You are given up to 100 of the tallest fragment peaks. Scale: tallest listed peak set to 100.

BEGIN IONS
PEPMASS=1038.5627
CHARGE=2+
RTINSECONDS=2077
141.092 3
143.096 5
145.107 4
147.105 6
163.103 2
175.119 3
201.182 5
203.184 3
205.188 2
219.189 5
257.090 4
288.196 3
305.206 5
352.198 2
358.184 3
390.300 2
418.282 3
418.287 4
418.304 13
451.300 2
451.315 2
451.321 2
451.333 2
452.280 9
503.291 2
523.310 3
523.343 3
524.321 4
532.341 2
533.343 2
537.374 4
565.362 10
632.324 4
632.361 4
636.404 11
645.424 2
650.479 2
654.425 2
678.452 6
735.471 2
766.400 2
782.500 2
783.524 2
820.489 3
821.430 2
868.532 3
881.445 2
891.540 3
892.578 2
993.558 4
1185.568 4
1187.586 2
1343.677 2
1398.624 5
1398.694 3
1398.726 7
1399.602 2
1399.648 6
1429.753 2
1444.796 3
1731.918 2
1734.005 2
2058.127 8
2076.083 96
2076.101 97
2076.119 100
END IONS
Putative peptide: [iTRAQ8plex]-LFIGGVSYSTDEQSLR (confidence 0.90)
Elemental formula: C85[13C]7H146N23[15N]O30
Cleavages seen: 7 of 15
Measured neutral mass: 2075.111 Da
Order not fixed by the main ion series: G5-D11, Q13-L15
Fragment annotation: 175.119 -> y1+, 503.291 -> y4+, 632.324 -> y5+, 1398.624 -> y13+, 418.304 -> b1+, 565.362 -> b2+, 678.452 -> b3+, 735.471 -> b4+, 390.300 -> a1+, 537.374 -> a2+, 2076.083 -> precursor+

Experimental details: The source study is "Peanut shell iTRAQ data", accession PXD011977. This sample is of Arachis hypogaea origin. The protease here was trypsin. Acquisition was done on TripleTOF 5600.